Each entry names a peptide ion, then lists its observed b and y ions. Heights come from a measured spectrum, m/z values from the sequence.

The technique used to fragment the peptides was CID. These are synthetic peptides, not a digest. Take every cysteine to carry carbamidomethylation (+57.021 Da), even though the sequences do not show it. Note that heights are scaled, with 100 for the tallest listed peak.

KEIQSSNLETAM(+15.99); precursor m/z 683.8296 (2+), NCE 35
237.090:23.0 <y2>
258.145:4.0 <b2>
338.138:44.0 <y3>
371.229:20.0 <b3>
467.181:26.0 <y4>
499.287:31.0 <b4>
515.264:1.0 <b9^2>
565.788:9.0 <b10^2>
580.265:20.0 <y5>
586.320:19.0 <b5>
601.307:10.0 <b11^2>
673.352:12.0 <b6>
694.308:9.0 <y6>
781.340:17.0 <y7>
787.394:20.0 <b7>
868.372:43.0 <y8>
900.479:63.0 <b8>
996.430:24.0 <y9>
1029.521:97.0 <b9>
1109.514:6.0 <y10>
1130.569:50.0 <b10>
1201.606:100.0 <b11>

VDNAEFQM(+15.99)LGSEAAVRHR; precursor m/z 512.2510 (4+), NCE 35
215.103:2.0 <b2>
329.146:1.0 <b3>
355.214:2.0 <y6^2>
365.872:4.0 <y10^3>
400.183:3.0 <b4>
414.884:14.0 <y11^3>
419.736:3.0 <y7^2>
457.570:15.0 <y12^3>
463.252:12.0 <y8^2>
468.279:6.0 <y3>
491.762:100.0 <y9^2>
529.225:13.0 <b5>
548.305:32.0 <y10^2>
549.607:4.0 <y14^3>
573.286:5.0 <y15^3>
611.300:14.0 <y16^3>
621.822:31.0 <y11^2>
638.385:1.0 <y5>
649.643:4.0 <y17^3>
676.294:5.0 <b6>
685.852:4.0 <y12^2>
759.386:2.0 <y13^2>
804.352:3.0 <b7>
823.907:2.0 <y14^2>
951.388:9.0 <b8>

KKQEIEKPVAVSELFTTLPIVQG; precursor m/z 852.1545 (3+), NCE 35
303.166:2.0 <y3>
513.303:14.0 <y5>
514.298:4.0 <b4>
576.343:1.0 <b10^2>
625.877:3.0 <b11^2>
626.387:6.0 <y6>
627.382:2.0 <b5>
669.393:1.0 <b12^2>
727.435:1.0 <y7>
733.914:2.0 <b13^2>
756.425:2.0 <b6>
790.456:6.0 <b14^2>
828.483:24.0 <y8>
863.991:5.0 <b15^2>
914.514:5.0 <b16^2>
965.038:8.0 <b17^2>
1021.580:100.0 <b18^2>
1070.107:2.0 <b19^2>
1126.649:44.0 <b20^2>
1176.183:80.0 <b21^2>

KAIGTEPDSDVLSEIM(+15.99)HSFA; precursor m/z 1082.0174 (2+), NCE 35
461.214:5.0 <y4>
471.293:2.0 <b5>
600.335:13.0 <b6>
608.250:4.0 <y5>
657.333:1.0 <b13^2>
721.334:4.0 <y6>
782.353:2.0 <y14^2>
812.415:14.0 <b8>
850.376:3.0 <y7>
897.399:2.0 <y16^2>
899.447:2.0 <b9>
920.443:12.0 <b17^2>
925.909:1.0 <y17^2>
937.408:12.0 <y8>
963.959:22.0 <b18^2>
982.451:7.0 <y18^2>
1014.474:15.0 <b10>
1017.970:2.0 <y19^2>
1037.494:24.0 <b19^2>
1050.492:100.0 <y9>
1113.542:6.0 <b11>
1149.561:7.0 <y10>
1226.626:11.0 <b12>
1264.588:2.0 <y11>
1313.658:4.0 <b13>
1351.620:11.0 <y12>
1442.701:6.0 <b14>
1555.785:9.0 <b15>
1563.700:20.0 <y14>
1692.742:2.0 <y15>
1702.820:6.0 <b16>
1850.811:3.0 <y17>

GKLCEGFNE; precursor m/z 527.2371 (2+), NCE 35
186.124:21.0 <b2>
262.103:58.1 <y2>
299.208:6.5 <b3>
409.172:8.1 <y3>
453.711:11.3 <b8^2>
459.238:45.2 <b4>
466.193:33.9 <y4>
498.726:4.8 <y8^2>
588.281:56.4 <b5>
595.236:32.3 <y5>
645.302:12.9 <b6>
755.266:11.3 <y6>
792.371:100.0 <b7>
868.351:35.5 <y7>
906.414:61.3 <b8>

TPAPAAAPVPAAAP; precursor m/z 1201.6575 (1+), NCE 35
509.272:5.0 <b6>
580.309:3.0 <b7>
677.362:5.0 <b8>
693.393:15.0 <y8>
764.430:11.0 <y9>
776.430:3.0 <b9>
873.483:17.0 <b10>
932.520:38.0 <y11>
944.520:25.0 <b11>
1003.557:21.0 <y12>
1015.557:100.0 <b12>
1086.594:1.0 <b13>
1100.610:3.0 <y13>